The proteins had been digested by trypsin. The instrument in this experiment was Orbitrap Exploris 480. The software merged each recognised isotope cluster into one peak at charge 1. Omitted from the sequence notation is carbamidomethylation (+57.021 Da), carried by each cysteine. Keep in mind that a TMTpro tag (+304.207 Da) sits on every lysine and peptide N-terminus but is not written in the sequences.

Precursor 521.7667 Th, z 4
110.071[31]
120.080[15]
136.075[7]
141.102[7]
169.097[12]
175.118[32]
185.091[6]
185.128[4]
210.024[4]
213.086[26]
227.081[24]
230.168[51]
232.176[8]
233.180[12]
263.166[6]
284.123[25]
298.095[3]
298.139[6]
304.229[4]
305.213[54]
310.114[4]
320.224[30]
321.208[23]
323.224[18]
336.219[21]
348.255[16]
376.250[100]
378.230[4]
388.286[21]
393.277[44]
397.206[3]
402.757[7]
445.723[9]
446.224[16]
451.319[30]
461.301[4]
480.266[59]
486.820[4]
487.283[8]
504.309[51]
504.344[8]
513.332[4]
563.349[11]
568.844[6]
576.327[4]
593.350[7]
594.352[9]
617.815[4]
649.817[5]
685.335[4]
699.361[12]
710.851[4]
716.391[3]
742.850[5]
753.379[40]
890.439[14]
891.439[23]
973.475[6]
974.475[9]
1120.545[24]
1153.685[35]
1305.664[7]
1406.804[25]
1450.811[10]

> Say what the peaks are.
y1 = 175.118, y4 = 480.266, y5 = 593.350, y6 = 753.379, y7 = 890.439, y7^2 = 445.723, b1 = 376.250, b2 = 504.309, b4 = 716.391, y5-NH3 = 576.327, y8-CH4SO = 973.475, y9-CH4SO = 1120.545, b2-NH3 = 487.283, b4-NH3 = 699.361, a1 = 348.255, internal-PDA = 284.123, internal-PDAL = 397.206, imm H = 110.071, imm F = 120.080, cleaved tag = 305.213

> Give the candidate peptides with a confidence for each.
{"AQPDALFM[Oxidation]HCLPAHR": "near certain, 99%"}

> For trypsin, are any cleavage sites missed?
There are none.

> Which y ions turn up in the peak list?
y1, y4, y5, y6 and y7.

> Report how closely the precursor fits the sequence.
We calculate m/z 521.7677, so the error is -1.9 ppm.

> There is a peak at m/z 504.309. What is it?
mz=504.309; ion=b2; description=the first 2 residues (AQ), charge 1+